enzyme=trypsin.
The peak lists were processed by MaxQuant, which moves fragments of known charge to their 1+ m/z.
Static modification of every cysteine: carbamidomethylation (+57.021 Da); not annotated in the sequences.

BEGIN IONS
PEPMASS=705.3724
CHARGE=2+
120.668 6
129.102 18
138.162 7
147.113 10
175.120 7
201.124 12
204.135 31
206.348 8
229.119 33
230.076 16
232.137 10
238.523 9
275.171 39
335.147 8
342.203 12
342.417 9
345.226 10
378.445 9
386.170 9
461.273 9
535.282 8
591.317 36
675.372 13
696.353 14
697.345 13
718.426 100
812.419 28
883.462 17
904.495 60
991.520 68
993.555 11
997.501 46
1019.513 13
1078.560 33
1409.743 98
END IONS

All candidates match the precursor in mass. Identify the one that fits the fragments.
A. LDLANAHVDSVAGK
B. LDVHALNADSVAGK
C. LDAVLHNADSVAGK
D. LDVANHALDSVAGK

LDLANAHVDSVAGK, choice A. Matching the b and y ions to the spectrum gives 11 for A, 6 for B, 6 for C and 6 for D.

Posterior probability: 99%
Peak annotations: y1-H2O at 129.10, y1 at 147.11, a2 at 201.12, y2 at 204.14, b2 at 229.12, y3 at 275.17, b3 at 342.20, y5 at 461.27, y12^2+ at 591.32, y7 at 675.37, y8 at 812.42, y9 at 883.46, y10 at 997.50, parent at 1409.74